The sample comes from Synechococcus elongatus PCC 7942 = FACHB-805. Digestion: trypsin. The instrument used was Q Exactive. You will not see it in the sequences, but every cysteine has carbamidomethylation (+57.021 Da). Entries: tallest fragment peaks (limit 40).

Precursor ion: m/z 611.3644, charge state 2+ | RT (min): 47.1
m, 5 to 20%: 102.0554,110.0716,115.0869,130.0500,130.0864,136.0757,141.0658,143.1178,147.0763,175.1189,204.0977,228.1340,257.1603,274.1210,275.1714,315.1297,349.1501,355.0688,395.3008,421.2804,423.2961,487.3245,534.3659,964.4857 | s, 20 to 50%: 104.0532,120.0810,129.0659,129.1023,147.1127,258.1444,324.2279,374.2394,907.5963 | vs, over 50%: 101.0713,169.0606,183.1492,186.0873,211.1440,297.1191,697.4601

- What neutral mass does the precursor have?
  1220.714 Da, calculated as (m/z − 1.00728) × 2.

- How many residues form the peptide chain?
  Length: 11 residues.

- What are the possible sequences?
  EGQPLPLIVQK
Certainty: firm, 99%

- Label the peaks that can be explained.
  imm(Q) 101.07; a1 102.06; y1-H2O 129.10; y1-NH3 130.09; y1 147.11; b2-H2O 169.06; y2-H2O 257.16; y2-NH3 258.14; y2 275.17; b3-H2O 297.12; b3 315.13; internal-LPL 324.23; y3 374.24; internal-PLPL 421.28; internal-PLIV 423.30; y4 487.32; internal-PLPLI 534.37; y6 697.46; y8 907.60

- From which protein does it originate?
  Arginine--tRNA ligase (argS, Q8KPU9), residues 300 to 310 (other genes whose proteins hold it: 1).

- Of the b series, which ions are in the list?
  b3.

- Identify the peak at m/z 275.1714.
  The peak at m/z 275.1714 belongs to y2, i.e. the last 2 residues (QK), charge 1+.

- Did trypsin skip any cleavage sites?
  Count: 0.